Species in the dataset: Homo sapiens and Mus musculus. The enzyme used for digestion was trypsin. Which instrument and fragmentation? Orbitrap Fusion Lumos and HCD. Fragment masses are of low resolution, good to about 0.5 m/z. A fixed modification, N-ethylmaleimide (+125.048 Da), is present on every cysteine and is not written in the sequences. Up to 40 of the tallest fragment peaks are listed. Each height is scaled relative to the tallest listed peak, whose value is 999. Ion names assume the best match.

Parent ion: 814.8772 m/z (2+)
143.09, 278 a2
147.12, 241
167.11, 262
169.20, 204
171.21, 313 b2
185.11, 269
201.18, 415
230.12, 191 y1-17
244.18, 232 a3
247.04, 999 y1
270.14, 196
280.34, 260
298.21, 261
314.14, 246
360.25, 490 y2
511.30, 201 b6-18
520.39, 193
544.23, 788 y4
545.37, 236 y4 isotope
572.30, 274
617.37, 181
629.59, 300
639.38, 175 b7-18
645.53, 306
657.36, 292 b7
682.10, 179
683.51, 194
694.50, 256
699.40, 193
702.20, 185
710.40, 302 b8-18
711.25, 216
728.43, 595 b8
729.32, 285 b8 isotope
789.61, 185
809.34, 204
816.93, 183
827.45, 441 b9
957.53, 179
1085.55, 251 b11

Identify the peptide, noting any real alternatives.
AVTEGAQAVEEPSIC, 0.99

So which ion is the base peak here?
Assignment for m/z 247.04: y1, i.e. the last residue (C), charge 1+.

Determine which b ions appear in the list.
b2, b7, b8, b9 and b11.

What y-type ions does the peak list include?
y1, y2 and y4.

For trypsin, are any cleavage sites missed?
The peptide contains none.